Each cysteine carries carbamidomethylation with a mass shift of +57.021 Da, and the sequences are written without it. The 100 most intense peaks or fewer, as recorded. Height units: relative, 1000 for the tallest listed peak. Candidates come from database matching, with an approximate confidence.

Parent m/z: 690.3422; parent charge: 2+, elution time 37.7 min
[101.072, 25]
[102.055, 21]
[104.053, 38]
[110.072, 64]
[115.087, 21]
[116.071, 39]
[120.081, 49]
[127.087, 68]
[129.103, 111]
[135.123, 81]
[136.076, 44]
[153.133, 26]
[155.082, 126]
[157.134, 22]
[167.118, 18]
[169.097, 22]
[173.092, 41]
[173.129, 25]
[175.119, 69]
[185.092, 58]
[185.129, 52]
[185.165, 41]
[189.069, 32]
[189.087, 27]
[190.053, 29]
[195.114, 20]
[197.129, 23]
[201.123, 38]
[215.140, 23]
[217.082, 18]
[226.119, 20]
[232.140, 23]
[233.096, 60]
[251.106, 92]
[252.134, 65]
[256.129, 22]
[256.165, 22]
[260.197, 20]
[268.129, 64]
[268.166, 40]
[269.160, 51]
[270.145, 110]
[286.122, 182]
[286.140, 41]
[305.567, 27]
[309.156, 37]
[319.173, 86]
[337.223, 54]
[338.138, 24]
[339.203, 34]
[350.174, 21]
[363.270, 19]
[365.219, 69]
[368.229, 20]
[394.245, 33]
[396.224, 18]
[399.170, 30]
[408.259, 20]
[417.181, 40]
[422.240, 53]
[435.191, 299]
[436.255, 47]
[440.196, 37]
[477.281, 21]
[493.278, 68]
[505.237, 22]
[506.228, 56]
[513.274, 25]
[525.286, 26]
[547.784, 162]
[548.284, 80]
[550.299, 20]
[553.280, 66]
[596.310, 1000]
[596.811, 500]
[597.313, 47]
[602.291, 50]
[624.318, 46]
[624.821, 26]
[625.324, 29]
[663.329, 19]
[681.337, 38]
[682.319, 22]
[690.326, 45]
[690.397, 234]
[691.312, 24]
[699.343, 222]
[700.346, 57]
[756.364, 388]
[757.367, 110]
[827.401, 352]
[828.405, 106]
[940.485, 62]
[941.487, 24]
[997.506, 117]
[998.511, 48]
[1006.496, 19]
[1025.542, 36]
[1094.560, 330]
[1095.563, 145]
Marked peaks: 102.055: imm(E) | 104.053: imm(M) | 127.087: internal GP-CO | 155.082: internal GP | 157.134: internal LA-CO | 167.118: internal PP-CO | 175.119: y1+ | 185.129: internal LA | 189.069: b2+ | 189.087: internal ES-CO | 195.114: internal PP | 217.082: internal ES | 226.119: internal AGP | 232.140: y2+ | 252.134: internal GPP | 268.166: internal PGL | 286.122: b3+ | 309.156: internal GPPG | 319.173: y3+ | 339.203: internal PGLA | 350.174: y7++ | 365.219: internal PPGL | 396.224: internal PGLAG | 436.255: internal PPGLA | 440.196: b5+ | 493.278: internal PPGLAG | 505.237: y5+ | 525.286: a6+ | 547.784: y12++ | 548.284: y12++ isotope | 553.280: b6+ | 596.310: y13++ | 596.811: y13++ isotope | 597.313: y13++ 2nd isotope | 602.291: y6+ | 624.318: b7+ | 625.324: b7+ isotope | 663.329: b8-H2O+ | 681.337: b8+ | 682.319: y7-NH3+ | 699.343: y7+ | 700.346: y7+ isotope | 756.364: y8+ | 757.367: y8+ isotope | 827.401: y9+ | 828.405: y9+ isotope | 940.485: y10+ | 941.487: y10+ isotope | 997.506: y11+ | 998.511: y11+ isotope | 1094.560: y12+ | 1095.563: y12+ isotope
Shortlist:
1. MGPPGLAGPPGESGR	99%
Formula: C58H94N18O19S
Precursor mass error: +2.5 ppm
Intensity explained: 69%
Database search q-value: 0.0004
Species: Mus musculus
Neutral mass: 1378.670 Da
Peptide ends: one end was not made by the enzyme

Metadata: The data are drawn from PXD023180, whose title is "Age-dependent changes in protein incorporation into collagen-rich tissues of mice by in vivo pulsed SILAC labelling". Organism: Mus musculus. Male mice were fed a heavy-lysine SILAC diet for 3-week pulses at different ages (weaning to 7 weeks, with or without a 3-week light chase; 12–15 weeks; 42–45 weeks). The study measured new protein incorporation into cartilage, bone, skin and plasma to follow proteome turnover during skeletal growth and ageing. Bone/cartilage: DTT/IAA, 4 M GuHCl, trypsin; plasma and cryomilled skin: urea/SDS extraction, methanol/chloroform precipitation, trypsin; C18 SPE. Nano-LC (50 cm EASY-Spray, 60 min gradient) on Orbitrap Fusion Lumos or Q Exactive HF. Sample conditions: treatment: pulsed SILAC heavy lysine diet. Enzyme used for proteolysis: trypsin. Fragmentation mode: HCD.